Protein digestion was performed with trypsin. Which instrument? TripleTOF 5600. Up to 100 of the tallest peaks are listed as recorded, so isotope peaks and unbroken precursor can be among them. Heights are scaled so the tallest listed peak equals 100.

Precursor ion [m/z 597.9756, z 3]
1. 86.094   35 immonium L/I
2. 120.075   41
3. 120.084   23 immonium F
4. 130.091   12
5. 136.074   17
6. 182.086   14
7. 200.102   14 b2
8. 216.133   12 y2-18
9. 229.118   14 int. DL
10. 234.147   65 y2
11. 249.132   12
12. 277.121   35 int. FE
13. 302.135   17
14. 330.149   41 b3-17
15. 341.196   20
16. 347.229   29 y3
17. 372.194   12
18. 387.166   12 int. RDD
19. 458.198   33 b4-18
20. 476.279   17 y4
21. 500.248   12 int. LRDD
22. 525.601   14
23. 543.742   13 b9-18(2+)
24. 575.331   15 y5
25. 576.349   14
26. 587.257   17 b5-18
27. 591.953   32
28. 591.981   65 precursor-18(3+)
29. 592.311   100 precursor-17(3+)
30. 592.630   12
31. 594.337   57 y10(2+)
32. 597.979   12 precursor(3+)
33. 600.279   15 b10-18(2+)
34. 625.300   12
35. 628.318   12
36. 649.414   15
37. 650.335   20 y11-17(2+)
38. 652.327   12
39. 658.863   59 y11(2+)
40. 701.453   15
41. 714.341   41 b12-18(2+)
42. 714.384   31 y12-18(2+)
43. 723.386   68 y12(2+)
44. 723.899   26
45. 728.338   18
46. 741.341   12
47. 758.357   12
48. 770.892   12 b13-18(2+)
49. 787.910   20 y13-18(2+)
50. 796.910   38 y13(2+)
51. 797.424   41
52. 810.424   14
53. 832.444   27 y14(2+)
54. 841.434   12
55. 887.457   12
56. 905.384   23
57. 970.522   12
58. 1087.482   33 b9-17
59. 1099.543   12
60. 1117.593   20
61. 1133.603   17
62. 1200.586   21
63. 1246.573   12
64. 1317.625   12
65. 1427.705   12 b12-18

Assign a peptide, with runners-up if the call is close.
QAFEELRDDLVELSK (confidence 0.99)

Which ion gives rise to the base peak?
For m/z 592.311, the assignment is precursor-17(3+): the whole peptide after loss of ammonia.